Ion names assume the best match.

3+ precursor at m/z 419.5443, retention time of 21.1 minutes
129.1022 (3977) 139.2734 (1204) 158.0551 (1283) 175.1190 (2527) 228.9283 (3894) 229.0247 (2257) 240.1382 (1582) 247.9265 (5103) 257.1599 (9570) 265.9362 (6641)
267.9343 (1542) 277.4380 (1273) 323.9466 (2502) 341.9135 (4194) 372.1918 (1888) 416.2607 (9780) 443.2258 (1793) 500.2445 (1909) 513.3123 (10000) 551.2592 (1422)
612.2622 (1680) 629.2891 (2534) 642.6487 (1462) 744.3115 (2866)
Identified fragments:
175.1190  y1
416.2607  y4
513.3123  y5
257.1599  y5^2+
372.1918  b3
443.2258  b4
500.2445  b5
629.2891  b6
744.3115  b7
240.1382  b2-H2O
612.2622  b6-NH3
Proposed peptides: {"KENAGEDPGLAR": 0.99}
Mods: none; Molecular formula: C51H85N17O20; Precursor error: -3.7 ppm; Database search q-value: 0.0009; Source protein: Dermcidin (DCD, P81605); Taxon: Homo sapiens; Specificity: one end was not made by the enzyme

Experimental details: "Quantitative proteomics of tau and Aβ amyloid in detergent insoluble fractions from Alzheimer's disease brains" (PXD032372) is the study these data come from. Material from Homo sapiens was analysed. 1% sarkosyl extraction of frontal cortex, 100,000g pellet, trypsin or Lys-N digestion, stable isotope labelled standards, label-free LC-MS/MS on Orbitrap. Sample details: material: frontal cortex; clinical group: Alzheimer's disease. Cleaved with Lys-N. Mass spectrometer Orbitrap Eclipse, fragmentation HCD.